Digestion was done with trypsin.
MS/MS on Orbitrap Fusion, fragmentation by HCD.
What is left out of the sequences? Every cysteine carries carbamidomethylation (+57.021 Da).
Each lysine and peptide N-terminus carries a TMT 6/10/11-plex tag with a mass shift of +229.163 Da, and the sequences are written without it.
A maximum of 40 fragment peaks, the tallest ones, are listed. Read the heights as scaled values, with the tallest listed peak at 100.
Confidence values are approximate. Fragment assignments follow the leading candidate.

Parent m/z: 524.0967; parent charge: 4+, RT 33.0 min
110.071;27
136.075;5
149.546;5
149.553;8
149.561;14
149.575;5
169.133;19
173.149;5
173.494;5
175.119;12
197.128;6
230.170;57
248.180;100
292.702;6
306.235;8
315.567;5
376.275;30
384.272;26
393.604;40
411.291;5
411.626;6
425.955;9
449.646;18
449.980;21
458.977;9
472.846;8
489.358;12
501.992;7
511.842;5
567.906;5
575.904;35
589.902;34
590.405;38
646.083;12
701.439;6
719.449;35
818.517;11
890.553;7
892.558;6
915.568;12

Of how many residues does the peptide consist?
10 residues in total.

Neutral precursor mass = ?
It is 2092.358 Da, since (m/z − 1.00728) × 4 gives that value.

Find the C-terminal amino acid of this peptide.
Lysine, K.

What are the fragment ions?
{"y1 +K": 376.275, "y2 +L": 489.358, "y3 +T": 590.405, "y4 +E": 719.449, "y5 +V": 818.517, "y6 +P": 915.568, "b2^2 +KK": 472.846, "b2^3": 315.567, "b4^2 +PH": 589.902, "b4^3": 393.604, "b5^3 +P": 425.955, "b6^3 +V": 458.977, "b7^3 +E": 501.992, "y4-18": 701.439, "int PV-28": 169.133, "int PV": 197.128, "immonium H": 110.071, "intact tag": 230.170}

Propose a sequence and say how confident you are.
1. KKPHPVETLK [99%]

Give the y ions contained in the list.
y1, y2, y3, y4, y5 and y6.

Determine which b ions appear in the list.
b2, b4, b5, b6 and b7.